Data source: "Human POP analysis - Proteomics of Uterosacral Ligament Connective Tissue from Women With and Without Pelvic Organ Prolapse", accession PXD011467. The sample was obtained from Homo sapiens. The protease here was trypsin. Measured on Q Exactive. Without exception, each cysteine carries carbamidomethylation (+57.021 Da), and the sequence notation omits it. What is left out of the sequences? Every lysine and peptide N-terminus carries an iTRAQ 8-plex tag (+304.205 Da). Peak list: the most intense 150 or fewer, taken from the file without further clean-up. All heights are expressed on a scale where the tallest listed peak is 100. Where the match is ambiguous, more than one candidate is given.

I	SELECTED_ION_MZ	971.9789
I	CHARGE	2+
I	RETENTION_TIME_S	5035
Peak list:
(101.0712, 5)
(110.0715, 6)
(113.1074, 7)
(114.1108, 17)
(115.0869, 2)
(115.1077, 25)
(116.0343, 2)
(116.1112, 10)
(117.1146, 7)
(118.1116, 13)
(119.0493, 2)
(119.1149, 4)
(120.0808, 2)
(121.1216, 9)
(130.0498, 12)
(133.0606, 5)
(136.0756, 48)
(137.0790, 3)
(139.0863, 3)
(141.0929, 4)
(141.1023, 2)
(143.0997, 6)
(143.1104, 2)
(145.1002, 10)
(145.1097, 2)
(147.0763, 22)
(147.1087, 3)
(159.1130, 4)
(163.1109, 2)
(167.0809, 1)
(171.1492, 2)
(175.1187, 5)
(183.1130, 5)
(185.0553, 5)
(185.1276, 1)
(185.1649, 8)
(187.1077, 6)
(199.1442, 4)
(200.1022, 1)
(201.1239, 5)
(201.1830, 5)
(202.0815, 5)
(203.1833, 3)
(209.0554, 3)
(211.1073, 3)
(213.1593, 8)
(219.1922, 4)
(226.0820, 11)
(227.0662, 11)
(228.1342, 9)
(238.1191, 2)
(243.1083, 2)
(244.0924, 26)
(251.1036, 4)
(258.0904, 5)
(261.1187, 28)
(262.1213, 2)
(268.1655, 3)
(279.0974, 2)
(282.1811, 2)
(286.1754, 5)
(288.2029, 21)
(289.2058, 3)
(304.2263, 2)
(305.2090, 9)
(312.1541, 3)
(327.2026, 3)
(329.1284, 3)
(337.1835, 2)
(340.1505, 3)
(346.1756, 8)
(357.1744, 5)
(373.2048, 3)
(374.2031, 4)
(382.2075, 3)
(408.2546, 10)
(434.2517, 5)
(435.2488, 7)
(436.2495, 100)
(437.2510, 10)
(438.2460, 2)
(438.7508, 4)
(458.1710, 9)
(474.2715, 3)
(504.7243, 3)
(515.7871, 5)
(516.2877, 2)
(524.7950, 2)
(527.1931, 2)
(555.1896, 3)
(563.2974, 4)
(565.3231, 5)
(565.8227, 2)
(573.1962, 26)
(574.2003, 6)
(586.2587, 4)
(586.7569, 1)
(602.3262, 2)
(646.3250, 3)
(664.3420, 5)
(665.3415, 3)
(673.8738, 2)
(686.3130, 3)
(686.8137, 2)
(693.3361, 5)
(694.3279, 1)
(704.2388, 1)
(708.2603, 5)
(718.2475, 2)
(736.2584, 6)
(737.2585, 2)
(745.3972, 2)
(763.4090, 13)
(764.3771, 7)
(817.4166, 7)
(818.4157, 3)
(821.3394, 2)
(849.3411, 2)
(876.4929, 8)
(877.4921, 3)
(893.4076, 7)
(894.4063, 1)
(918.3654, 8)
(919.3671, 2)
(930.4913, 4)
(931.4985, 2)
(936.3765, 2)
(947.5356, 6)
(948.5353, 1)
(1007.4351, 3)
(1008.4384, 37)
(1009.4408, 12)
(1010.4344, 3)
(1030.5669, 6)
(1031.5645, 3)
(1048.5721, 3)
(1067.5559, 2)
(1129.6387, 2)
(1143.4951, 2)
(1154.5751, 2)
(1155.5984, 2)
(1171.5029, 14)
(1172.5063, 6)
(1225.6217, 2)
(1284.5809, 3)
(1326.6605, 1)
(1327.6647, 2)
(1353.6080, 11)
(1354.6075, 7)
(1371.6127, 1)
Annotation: y1 +Q (147.0763), y2 +N (261.1187), y3 +L (374.2031), b1 +M (436.2495), b3 +PC (693.3361), b4 +A (764.3771), b5 +E (893.4076), b6 +D (1008.4384), b7 +Y (1171.5029), b8 +L (1284.5809), b9 +S (1371.6127), y1-17 (130.0498), y2-18 (243.1083), y2-17 (244.0924), y3-17 (357.1744), b9-18 (1353.6080), a1 (408.2546), int(SV-28) (159.1130), int(VV-28) (171.1492), int(LS-18) (183.1130), int(VL-28) (185.1649), int(SV) (187.1077), int(VV) (199.1442), int(LS) (201.1239), int(VL) (213.1593), int(LN) (228.1342), int(DY-28) (251.1036), int(PC) (258.0904), int(SVV-18) (268.1655), int(DY) (279.0974), int(SVV) (286.1754), int(VLN) (327.2026), int(PCA) (329.1284), int(PCAE) (458.1710), int(PCAED) (573.1962), int(PCAEDY) (736.2584), immonium Q (101.0712), immonium Y (136.0756), tag ion (305.2090), reporter ion (113.1074), reporter ion (114.1108), reporter ion (115.1077), reporter ion (116.1112), reporter ion (117.1146), reporter ion (118.1116), reporter ion (119.1149), reporter ion (121.1216), immonium Y 13C (137.0790), y2 13C (262.1213), b1 13C (437.2510), int(PCAED) 13C (574.2003), int(PCAEDY) 13C (737.2585), b5 13C (894.4063), b6 13C (1009.4408), b7 13C (1172.5063), b9-18 13C (1354.6075)
Proposed peptides:
* MPCAEDYLSVVLNQ [confident]
Molecular formula: C77[13C]7H135N20[15N]O27S2; Theoretical neutral mass: 1941.9483 Da; Precursor error: -2.6 ppm; Intensity explained: 64%; Cleavages seen: 11 of 13; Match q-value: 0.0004; From protein: Albumin (ALB, P02768); Position in protein: 470-483; Organism: Homo sapiens; Measured neutral mass: 1941.943 Da; Cleavage: one end was not made by the enzyme